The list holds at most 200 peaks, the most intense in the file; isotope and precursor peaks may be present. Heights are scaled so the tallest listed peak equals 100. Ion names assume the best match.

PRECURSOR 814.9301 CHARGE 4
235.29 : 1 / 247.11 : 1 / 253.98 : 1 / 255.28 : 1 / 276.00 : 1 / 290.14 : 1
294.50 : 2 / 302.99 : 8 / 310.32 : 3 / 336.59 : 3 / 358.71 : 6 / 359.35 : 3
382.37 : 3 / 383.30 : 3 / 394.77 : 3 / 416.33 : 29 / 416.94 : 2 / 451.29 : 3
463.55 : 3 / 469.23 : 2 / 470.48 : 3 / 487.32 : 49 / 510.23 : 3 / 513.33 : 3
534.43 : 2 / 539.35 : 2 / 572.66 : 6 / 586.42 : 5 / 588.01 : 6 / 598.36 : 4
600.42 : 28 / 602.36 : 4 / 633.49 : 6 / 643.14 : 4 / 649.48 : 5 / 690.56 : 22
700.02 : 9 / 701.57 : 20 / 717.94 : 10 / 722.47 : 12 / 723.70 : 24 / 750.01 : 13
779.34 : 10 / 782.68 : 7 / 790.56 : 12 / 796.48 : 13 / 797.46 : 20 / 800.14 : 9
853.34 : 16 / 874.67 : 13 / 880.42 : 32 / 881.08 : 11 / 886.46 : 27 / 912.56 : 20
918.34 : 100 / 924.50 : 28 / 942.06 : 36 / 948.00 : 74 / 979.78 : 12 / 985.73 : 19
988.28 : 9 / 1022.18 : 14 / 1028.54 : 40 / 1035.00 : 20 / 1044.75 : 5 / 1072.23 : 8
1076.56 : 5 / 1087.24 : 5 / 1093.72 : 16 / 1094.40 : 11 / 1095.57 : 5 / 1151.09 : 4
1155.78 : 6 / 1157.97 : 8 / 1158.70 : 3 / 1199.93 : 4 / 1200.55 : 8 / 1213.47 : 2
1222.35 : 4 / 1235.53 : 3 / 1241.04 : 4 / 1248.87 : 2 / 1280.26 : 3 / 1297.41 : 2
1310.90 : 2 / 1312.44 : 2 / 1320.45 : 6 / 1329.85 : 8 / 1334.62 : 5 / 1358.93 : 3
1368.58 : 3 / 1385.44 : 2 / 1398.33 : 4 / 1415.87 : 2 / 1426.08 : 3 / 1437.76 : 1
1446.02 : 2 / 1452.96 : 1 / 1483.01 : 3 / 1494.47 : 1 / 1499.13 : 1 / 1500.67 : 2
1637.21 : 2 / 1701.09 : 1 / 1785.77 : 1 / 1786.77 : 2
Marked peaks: 416.33 y3, 487.32 y4, 600.42 y5, 701.57 y6, 853.34 y23³⁺, 649.48 b11²⁺, 700.02 b12²⁺, 1093.72 b20²⁺, 1157.97 b21²⁺, 1222.35 b22²⁺, 886.46 b24³⁺, 924.50 b25³⁺, 948.00 b26³⁺, 985.73 b27³⁺, 1028.54 b28³⁺, 797.46 y7-NH3, 1035.00 b19-H2O²⁺, 918.34 b25-H2O³⁺, 942.06 b26-H2O³⁺, 796.48 b7-NH3 or y7-H2O
Proposed peptides:
- SHM[Oxidation]QSIIDKLQTPASFAQSVQELTIALQR - confident
Elemental formula: C141H234N40O46S | Theoretical neutral mass: 3255.6922 Da | Mass error: -0.3 ppm | Species: Homo sapiens | Precursor neutral mass: 3255.691 Da

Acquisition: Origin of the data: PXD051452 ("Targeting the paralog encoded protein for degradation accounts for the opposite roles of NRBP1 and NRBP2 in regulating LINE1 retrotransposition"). The sample was prepared from Homo sapiens. Sample details: strain: MCF-7; material: cells; extract: immunoprecipitate, in-gel trypsin digest. The protease used was trypsin. Low-resolution MS/MS; allow 0.5 m/z on fragment masses.